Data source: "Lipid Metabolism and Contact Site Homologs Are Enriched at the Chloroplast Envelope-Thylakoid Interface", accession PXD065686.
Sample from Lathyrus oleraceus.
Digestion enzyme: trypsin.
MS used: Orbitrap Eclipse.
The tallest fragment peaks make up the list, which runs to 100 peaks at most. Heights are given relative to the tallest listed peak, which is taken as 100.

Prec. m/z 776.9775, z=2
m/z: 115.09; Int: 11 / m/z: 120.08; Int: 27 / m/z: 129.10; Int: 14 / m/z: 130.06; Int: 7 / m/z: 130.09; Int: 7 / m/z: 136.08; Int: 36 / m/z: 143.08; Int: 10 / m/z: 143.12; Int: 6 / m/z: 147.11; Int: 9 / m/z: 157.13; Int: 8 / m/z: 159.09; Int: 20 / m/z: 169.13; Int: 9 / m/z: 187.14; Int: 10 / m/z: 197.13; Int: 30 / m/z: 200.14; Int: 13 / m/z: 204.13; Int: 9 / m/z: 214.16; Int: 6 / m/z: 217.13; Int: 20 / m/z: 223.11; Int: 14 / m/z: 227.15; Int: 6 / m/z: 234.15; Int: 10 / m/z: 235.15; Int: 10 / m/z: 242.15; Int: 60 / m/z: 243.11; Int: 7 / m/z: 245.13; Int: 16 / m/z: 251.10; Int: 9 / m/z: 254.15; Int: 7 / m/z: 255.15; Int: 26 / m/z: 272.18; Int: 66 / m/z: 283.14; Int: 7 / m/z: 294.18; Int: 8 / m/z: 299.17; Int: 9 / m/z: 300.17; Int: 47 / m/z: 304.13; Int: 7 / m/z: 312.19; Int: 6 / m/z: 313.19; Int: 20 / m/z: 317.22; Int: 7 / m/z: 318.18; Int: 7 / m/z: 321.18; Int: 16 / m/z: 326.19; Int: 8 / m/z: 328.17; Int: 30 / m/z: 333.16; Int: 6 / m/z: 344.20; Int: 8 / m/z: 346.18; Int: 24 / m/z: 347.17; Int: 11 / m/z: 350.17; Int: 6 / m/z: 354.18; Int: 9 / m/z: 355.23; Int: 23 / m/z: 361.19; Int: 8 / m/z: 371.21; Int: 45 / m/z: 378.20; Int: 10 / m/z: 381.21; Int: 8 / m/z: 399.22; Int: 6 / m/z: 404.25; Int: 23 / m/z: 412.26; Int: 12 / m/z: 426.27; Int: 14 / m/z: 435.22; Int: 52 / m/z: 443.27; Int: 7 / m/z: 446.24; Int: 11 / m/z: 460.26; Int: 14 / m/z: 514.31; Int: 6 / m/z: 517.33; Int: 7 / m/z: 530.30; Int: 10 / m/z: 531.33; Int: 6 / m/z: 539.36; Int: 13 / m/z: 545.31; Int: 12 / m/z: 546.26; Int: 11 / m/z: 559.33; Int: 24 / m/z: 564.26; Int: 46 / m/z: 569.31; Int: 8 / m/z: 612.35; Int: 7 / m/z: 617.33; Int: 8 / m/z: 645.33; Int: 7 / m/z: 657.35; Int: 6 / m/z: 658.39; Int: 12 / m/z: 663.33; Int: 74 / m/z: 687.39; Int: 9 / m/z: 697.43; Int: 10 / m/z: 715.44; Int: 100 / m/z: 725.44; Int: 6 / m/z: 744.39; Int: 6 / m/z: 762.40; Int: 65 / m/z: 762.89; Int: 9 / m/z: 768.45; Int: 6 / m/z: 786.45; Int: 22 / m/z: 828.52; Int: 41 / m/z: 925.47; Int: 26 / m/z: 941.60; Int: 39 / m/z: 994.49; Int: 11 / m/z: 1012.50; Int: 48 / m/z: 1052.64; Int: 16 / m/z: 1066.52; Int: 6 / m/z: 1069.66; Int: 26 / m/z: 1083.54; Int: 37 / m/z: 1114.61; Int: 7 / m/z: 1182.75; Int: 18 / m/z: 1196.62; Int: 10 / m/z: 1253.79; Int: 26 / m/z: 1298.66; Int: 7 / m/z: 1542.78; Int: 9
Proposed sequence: WLALQLLPTISIGK
Confidence in the match: 0.99
Monoisotopic mass: 1551.9389 Da | Precursor error: +1.0 ppm | Backbone bonds with an ion: 11 of 13 | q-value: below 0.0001
Peak assignments:
ion	m/z
y(1)-H2O	129.10
y(1)-NH3	130.09
y(1)	147.11
immonium W	159.09
y(2)	204.13
a(2)	272.18
LPT-H2O internal	294.18
b(2)	300.17
LPT internal	312.19
ALQ internal	313.19
y(3)	317.22
LQL internal	355.23
b(3)	371.21
PTIS internal	399.22
y(4)	404.25
LALQ internal	426.27
y(5)	517.33
b(5)	612.35
y(7)-H2O	697.43
y(7)	715.44
b(6)	725.44
y(8)	828.52
y(9)	941.60
y(10)-NH3	1052.64
y(10)	1069.66
y(11)	1182.75
y(12)	1253.79